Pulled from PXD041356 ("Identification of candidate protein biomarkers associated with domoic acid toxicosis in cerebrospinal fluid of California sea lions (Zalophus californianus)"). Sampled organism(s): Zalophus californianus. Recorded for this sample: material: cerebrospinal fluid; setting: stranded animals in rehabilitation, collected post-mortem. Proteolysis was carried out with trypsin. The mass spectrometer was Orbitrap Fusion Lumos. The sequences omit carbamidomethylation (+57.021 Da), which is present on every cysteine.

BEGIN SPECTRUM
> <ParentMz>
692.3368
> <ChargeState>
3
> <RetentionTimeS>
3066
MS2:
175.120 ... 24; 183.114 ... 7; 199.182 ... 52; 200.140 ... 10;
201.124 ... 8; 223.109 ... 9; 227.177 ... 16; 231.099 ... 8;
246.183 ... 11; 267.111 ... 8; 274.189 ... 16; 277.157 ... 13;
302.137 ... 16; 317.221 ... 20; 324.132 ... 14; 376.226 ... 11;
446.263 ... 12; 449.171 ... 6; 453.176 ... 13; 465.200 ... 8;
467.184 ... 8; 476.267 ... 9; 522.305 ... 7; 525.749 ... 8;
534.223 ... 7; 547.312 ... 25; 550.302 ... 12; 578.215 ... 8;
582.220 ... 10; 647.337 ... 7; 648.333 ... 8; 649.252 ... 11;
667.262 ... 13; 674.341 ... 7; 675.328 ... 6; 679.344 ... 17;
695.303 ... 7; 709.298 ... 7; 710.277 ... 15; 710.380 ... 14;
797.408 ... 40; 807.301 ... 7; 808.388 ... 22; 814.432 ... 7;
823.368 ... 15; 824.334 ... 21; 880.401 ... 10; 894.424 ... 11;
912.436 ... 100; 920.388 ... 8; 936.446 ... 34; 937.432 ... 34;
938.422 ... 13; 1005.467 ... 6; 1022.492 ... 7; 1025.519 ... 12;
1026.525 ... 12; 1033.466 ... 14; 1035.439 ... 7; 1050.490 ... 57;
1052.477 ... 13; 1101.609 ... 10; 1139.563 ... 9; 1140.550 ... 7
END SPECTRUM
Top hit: LLDAHEEQNIDSYTEAVK
Assignment confidence: confident, 99%
Modifications: none
Matched intensity: 62%
Backbone bonds with an ion: 13 of 17
Protein match: Alpha-soluble NSF attachment protein isoform X1 (NAPA, A0A6J2F8B0)
Measured neutral mass: 2073.989 Da
Stretches of unproven order: D3-H5, V17-K18
Peak labels: 199.182 -> a2, 227.177 -> b2, 231.099 -> internal TE, 246.183 -> y2, 267.111 -> internal HE, 302.137 -> internal TEA, 317.221 -> y3, 324.132 -> internal DAH, 446.263 -> y4, 453.176 -> internal DAHE, 465.200 -> internal YTEA, 522.305 -> a5, 525.749 -> b9++, 547.312 -> y5, 550.302 -> b5, 679.344 -> b6, 710.380 -> y6, 797.408 -> y7, 808.388 -> b7, 823.368 -> y14-NH3++, 894.424 -> y8-H2O, 912.436 -> y8, 936.446 -> b8, 1022.492 -> a9, 1025.519 -> y9, 1026.525 -> y9 isotope, 1033.466 -> b9-NH3, 1050.490 -> b9, 1139.563 -> y10